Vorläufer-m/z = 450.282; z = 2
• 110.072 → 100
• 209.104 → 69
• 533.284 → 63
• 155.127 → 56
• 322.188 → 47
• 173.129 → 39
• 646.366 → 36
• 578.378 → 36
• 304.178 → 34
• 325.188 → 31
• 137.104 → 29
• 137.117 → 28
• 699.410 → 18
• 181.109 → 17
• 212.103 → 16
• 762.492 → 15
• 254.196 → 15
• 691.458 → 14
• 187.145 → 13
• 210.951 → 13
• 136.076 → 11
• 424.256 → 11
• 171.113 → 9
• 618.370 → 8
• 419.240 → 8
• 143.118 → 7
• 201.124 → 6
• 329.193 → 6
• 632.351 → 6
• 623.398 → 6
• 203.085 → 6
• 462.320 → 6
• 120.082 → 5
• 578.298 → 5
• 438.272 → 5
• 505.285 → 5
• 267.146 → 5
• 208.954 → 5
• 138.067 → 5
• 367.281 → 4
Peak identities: 155.127: y1, 254.196: y2, 367.281: y3, 578.378: y5, 691.458: y6, 762.492: y7, 209.104: b2, 322.188: b3, 419.240: b4, 533.284: b5, 267.146: b5^2+, 646.366: b6, 137.117: y1-18, 304.178: b3-18, 181.109: a2, 618.370: a6, 212.103: internal PN, 325.188: internal IPN, 424.256: internal PNLV, 438.272: internal IPNL, 110.072: immonium H
Best candidate: HAIPNLVK(+8) (very high)
PTMs: a heavy SILAC label on K8 | Chemical formula: C35[13C]6H70N10[15N]2O10 | Intensity explained: 76% | Backbone bonds with an ion: 7 of 7 | Protein: Catenin delta-1 (CTNND1, O60716) | Residues: 750-757 | Taxon: Homo sapiens | Order not shown by the fragments: none

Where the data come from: The sample analysed here came from Homo sapiens. The sample: strain: MKN-74; material: cells; health: stomach cancer; fraction: fraction 7. Cleavage enzyme: trypsin. These are HCD spectra acquired on Q Exactive.